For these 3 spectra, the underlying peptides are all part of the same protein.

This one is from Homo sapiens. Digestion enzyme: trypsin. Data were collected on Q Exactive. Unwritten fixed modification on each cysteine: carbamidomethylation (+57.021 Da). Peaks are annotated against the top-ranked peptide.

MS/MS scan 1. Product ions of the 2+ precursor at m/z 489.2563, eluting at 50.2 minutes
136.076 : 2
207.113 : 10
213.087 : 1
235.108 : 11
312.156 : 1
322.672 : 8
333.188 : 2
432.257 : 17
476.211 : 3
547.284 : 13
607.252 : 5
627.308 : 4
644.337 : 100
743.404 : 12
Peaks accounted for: 333.188 y3 | 432.257 y4 | 547.284 y5 | 644.337 y6 | 322.672 y6(2+) | 743.404 y7 | 235.108 b2 | 207.113 a2 | 213.087 int(PD) | 312.156 int(VPD) | 136.076 imm. Y
Likeliest peptide: AYVPDVTGR
Certainty: 0.99

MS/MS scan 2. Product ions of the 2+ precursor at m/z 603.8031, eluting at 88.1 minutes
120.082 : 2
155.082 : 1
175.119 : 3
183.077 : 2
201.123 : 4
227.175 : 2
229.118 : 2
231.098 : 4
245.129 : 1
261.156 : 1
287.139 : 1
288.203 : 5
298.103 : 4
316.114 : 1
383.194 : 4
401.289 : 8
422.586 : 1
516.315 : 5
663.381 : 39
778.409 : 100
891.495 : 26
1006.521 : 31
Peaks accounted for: 175.119 y1 | 288.203 y2 | 401.289 y3 | 516.315 y4 | 663.381 y5 | 778.409 y6 | 891.495 y7 | 1006.521 y8 | 316.114 b3 | 183.077 b2-H2O | 298.103 b3-H2O | 201.123 int(DI-CO) | 227.175 int(II) | 229.118 int(DI) | 120.082 imm. F
Likeliest peptide: EADIDFDIIR
Certainty: 0.99

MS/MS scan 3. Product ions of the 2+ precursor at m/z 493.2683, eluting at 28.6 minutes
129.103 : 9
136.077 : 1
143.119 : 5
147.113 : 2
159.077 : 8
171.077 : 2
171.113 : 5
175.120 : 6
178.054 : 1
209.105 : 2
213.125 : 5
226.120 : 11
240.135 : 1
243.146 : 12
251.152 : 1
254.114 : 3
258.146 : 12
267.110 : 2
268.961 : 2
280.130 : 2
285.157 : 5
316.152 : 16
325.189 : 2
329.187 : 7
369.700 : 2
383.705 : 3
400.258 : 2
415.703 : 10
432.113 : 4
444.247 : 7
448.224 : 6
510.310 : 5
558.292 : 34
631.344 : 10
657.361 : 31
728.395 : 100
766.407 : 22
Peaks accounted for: 316.152 y3 | 444.247 y4 | 558.292 y5 | 657.361 y6 | 728.395 y7 | 159.077 b2 | 258.146 b3 | 329.187 b4 | 240.135 b3-H2O | 143.119 int(VA-CO) | 171.113 int(VA) | 243.146 int(NK) | 285.157 int(AVN)
Likeliest peptide: TGVAVNKPAE
Certainty: 0.99

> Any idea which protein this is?
Filamin-A (FLNA, P21333).